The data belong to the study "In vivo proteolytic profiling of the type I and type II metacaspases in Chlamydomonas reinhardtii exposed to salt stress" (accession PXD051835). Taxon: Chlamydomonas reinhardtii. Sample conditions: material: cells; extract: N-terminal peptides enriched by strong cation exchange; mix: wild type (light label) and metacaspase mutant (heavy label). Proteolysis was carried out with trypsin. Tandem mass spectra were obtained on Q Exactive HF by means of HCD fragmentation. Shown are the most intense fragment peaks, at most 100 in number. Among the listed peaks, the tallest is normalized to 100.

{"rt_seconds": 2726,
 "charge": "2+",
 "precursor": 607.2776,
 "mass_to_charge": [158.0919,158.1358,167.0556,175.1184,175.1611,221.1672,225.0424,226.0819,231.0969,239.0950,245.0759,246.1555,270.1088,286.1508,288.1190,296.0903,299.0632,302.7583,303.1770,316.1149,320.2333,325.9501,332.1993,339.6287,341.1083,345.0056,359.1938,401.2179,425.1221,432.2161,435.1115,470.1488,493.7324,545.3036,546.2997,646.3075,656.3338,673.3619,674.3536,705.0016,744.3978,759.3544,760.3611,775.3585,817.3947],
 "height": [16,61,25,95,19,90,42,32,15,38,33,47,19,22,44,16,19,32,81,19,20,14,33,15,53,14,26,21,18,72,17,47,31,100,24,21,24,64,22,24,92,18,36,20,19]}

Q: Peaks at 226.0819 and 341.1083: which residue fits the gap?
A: Subtraction gives 115.0264, which matches the residue mass of aspartate (D) (115.0269).

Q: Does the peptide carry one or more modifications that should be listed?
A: Yes - cyclisation to pyroglutamate on the N-terminus.

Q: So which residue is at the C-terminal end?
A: Arginine, symbol R.

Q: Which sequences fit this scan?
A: [Gln->pyro-Glu]-QNDEAQLEQR
P(correct): 99%
Close rivals: none close

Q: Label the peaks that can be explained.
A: 175.1184 is y_1, 303.1770 is y_2, 432.2161 is y_3, 545.3036 is y_4, 673.3619 is y_5, 744.3978 is y_6, 226.0819 is b_2, 341.1083 is b_3, 470.1488 is b_4, 158.0919 is y_1-NH3, 286.1508 is y_2-NH3, 656.3338 is y_5-NH3, 245.0759 is int. DE, 316.1149 is int. DEA